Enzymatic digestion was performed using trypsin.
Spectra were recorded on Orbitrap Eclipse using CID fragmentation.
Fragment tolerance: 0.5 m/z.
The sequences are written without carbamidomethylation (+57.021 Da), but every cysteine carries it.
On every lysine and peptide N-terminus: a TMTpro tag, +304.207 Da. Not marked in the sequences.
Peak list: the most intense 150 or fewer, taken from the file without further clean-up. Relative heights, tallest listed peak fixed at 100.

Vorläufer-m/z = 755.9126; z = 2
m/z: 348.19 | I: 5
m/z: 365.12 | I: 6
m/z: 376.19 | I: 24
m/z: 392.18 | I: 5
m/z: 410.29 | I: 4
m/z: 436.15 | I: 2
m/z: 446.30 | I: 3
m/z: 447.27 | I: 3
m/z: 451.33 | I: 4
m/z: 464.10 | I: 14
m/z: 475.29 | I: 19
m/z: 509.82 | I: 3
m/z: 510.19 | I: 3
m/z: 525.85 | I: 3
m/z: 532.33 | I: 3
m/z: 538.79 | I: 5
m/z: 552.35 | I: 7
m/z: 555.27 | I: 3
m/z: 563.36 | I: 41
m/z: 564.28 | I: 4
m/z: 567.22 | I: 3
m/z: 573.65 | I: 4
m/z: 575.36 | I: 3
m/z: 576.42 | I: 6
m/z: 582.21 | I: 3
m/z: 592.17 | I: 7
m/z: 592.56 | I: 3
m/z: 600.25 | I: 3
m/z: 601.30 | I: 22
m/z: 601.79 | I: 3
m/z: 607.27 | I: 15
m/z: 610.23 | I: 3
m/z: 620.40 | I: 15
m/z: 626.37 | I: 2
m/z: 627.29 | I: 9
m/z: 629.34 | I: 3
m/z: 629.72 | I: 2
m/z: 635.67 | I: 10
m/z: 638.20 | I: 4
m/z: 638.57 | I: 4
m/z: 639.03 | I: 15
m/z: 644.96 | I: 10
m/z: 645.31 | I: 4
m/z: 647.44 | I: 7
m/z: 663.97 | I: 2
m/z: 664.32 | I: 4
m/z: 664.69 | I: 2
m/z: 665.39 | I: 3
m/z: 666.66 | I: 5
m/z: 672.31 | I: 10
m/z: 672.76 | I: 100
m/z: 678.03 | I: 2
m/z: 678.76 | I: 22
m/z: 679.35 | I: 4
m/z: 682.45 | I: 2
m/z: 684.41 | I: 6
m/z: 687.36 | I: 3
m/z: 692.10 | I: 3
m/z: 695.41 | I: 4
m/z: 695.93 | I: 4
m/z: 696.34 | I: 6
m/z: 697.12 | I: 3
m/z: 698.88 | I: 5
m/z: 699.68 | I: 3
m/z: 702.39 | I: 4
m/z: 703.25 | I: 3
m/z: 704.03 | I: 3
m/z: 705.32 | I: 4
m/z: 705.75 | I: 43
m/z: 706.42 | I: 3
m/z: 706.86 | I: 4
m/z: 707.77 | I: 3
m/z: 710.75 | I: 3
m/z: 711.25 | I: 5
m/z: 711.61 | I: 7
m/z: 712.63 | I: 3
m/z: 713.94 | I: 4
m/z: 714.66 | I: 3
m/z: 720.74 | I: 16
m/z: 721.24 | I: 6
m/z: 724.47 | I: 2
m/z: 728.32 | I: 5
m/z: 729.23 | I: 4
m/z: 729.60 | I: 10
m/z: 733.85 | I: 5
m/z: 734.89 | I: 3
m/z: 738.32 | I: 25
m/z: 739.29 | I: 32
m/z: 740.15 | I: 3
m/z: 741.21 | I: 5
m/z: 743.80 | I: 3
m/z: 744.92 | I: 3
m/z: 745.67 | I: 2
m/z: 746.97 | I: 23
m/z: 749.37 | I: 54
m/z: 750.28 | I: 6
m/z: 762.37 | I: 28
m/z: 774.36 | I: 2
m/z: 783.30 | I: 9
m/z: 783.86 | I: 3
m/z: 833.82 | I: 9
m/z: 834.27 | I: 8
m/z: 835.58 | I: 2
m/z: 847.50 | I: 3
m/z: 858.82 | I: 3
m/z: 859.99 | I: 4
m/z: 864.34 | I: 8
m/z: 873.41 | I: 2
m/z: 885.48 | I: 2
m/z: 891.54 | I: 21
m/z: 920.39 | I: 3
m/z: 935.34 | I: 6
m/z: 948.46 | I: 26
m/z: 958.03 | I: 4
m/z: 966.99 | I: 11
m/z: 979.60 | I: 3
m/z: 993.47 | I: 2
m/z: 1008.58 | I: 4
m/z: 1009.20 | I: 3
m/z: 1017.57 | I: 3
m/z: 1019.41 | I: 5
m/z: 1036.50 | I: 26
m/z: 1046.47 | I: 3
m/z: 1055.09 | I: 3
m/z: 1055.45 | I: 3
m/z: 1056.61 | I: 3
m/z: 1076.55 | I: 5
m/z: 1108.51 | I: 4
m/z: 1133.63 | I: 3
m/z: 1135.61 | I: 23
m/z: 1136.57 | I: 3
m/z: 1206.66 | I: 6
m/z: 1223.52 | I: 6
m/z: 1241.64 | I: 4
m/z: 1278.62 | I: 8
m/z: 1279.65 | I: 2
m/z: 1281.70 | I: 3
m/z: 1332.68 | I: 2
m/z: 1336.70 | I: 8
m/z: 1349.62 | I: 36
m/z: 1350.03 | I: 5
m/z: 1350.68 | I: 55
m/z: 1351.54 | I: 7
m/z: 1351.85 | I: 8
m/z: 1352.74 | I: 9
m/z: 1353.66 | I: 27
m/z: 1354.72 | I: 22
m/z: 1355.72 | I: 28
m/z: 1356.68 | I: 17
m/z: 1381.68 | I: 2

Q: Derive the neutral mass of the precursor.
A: 1509.811 Da, calculated as (m/z − 1.00728) × 2.

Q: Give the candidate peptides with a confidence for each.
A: AVTADGEAGFLR
Match probability: 98%

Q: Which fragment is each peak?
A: 749.37 [y7] | 563.36 [y5] | 762.37 [b5] | 1036.50 [y10] | 948.46 [b7] | 376.19 [b1] | 1135.61 [y11] | 746.97 [precursor-H2O++] | 475.29 [b2] | 864.34 [y8] | 1336.70 [b11] | 647.44 [b4] | 1223.52 [b10] | 576.42 [b3] | 750.28 [y7 isotope] | 348.19 [a1] | 1076.55 [b9] | 564.28 [y5 isotope] | 1136.57 [y11 isotope] | 629.34 [b4-H2O]

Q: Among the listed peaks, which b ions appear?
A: b1, b2, b3, b4, b5, b7, b9, b10 and b11.

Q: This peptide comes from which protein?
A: Peptide synthetase (KY5_0660c, A0A291Q2E6), residues 422 to 433.